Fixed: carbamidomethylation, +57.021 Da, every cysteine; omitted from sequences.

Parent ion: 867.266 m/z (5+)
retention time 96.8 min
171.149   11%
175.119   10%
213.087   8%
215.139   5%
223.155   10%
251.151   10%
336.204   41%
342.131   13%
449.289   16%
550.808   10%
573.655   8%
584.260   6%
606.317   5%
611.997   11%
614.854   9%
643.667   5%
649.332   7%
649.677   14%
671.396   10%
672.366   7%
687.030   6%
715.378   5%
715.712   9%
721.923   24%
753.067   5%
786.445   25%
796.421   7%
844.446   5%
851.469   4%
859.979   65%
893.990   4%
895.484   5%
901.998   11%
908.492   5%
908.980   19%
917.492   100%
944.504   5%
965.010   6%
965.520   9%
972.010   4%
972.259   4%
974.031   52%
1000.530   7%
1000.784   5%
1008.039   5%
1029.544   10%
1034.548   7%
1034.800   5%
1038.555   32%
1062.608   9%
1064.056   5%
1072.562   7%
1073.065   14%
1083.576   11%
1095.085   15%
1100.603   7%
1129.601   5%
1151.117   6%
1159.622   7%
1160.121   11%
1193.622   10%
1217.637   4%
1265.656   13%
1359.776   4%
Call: VVHIIQSREPSLKNSNPDEIEIDFETLKPSTLRELER (99%)
PTMs: none | Backbone bonds with an ion: 18 of 36 | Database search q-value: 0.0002 | Species: Homo sapiens | Neutral mass: 4331.294 Da
Peak assignments:
mz,ion
175.119,y1
1100.603,y9
550.808,y9++
614.854,y10++
671.396,y11++
721.923,y12++
786.445,y13++
859.979,y14++
573.655,y14+++
917.492,y15++
611.997,y15+++
974.031,y16++
1038.555,y17++
1159.622,y19++
1265.656,y21++
1029.544,y26+++
336.204,b3
449.289,b4
1062.608,b9
1359.776,b12
901.998,b16++
1008.039,b18++
672.366,b18+++
1072.562,b19++
715.378,b19+++
753.067,b20+++
1193.622,b21++
1083.576,y9-NH3
851.469,y14-NH3++
908.492,y15-H2O++
908.980,y15-NH3++
965.520,y16-NH3++
1151.117,y19-NH3++
1064.056,b19-NH3++
171.149,a2
213.087,internal-PD
215.139,internal-TL
223.155,internal-HI-CO
251.151,internal-HI
342.131,internal-PDE
584.260,internal-PDEIE
715.712,b19+++ isotope
1073.065,b19++ isotope
1160.121,y19++ isotope

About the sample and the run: Sample origin: Homo sapiens. The digesting enzyme was trypsin. Acquisition: HCD on Orbitrap Fusion Lumos.